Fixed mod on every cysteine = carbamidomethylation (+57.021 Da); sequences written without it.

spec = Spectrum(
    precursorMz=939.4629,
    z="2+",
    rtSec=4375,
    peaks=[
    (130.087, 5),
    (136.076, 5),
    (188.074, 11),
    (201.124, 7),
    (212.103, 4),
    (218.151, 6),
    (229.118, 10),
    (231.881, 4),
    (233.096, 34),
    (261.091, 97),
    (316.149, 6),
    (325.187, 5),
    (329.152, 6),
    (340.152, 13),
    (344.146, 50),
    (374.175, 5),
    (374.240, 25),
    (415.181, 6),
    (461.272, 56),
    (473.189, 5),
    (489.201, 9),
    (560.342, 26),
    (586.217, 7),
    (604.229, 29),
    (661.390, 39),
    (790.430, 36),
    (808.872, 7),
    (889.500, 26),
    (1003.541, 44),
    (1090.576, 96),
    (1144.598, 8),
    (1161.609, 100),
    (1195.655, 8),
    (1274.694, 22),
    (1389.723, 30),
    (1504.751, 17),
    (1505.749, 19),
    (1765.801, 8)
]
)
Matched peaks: 218.151 (y2) | 374.240 (y3) | 461.272 (y4) | 560.342 (y5) | 661.390 (y6) | 790.430 (y7) | 889.500 (y8) | 1003.541 (y9) | 1090.576 (y10) | 1161.609 (y11) | 1274.694 (y12) | 1389.723 (y13) | 1504.751 (y14) | 261.091 (b2) | 374.175 (b3) | 489.201 (b4) | 604.229 (b5) | 130.087 (y1-NH3) | 201.124 (y2-NH3) | 586.217 (b5-H2O) | 233.096 (a2) | 229.118 (internal-ID) | 344.146 (internal-IDD) | 415.181 (internal-DDLA) | 473.189 (internal-EIDD) | 1505.749 (y14 isotope)
Top hit: MEIDDLASNVETVSK[Formyl]AK
Est. probability: 90%
Error: +1.3 ppm | Share of listed intensity explained: 90% | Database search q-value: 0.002 | Observed mass: 1876.911 Da | Stretches of unproven order: M1-E2, A16-K17

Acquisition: The sample was obtained from Mus musculus. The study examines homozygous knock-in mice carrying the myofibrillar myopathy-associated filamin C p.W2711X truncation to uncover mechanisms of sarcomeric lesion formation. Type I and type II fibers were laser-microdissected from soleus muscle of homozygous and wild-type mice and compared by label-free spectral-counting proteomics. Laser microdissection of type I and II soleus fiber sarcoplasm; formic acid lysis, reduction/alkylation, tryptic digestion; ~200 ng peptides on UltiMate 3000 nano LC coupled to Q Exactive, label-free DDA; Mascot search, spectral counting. Sample conditions: material: soleus muscle fiber sarcoplasm, laser-microdissected; extract: tryptic digest. Digest: trypsin. Acquired on Q Exactive.